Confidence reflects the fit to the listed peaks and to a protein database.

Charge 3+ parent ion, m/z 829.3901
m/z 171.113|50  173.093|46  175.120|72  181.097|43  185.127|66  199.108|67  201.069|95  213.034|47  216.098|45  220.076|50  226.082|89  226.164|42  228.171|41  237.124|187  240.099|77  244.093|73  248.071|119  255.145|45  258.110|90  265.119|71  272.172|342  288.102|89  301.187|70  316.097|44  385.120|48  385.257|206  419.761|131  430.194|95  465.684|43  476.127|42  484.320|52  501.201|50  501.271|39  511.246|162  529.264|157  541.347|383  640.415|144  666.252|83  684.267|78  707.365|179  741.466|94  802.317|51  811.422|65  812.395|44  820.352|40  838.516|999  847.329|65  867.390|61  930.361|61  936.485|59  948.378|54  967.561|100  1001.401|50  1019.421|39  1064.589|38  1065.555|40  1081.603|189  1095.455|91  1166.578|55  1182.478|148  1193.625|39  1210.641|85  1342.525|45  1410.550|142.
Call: TYSM(+15.99)GGAYTAEQENEPTVGVIPR
Confidence: 0.99
Calculated mass: 2485.1431 Da; Mass error: +2.2 ppm; Matched intensity: 65%; Cleavages seen: 16 of 22; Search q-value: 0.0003; Source protein: Chromosome-associated kinesin KIF4A (KIF4A, O95239); Taxon: Homo sapiens; Observed mass: 2485.148 Da; Order not shown by the fragments: T1-Y2, S3-A7, E11-Q12
Explained peaks:
- int PT-CO, 171.113
- int TA, 173.093
- y1, 175.120
- int PT-H2O, 181.097
- int PT, 199.108
- int EN-CO, 216.098
- int EN-H2O, 226.082
- a2, 237.124
- int EQ-H2O, 240.099
- int EN, 244.093
- y2-NH3, 255.145
- int EQ, 258.110
- b2, 265.119
- y2, 272.172
- y3, 385.257
- y8 2+, 419.761
- int TAEQ, 430.194
- y4, 484.320
- y5, 541.347
- y6, 640.415
- b7-H2O, 666.252
- b7, 684.267
- y7, 741.466
- y8, 838.516
- b8, 847.329
- b9-H2O, 930.361
- b9, 948.378
- y9, 967.561
- b10-H2O, 1001.401
- b10, 1019.421
- y10, 1081.603
- y11-NH3, 1193.625
- y11, 1210.641

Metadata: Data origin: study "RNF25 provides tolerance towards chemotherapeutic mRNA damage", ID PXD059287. The sample was obtained from Homo sapiens. Conditions of this sample: strain: HAP1; material: cells; dose: 5 µM; time: 4 hours; extract: diGly (ubiquitin remnant) peptide enrichment. The proteins were cleaved with trypsin. Acquired on Q Exactive Plus with HCD.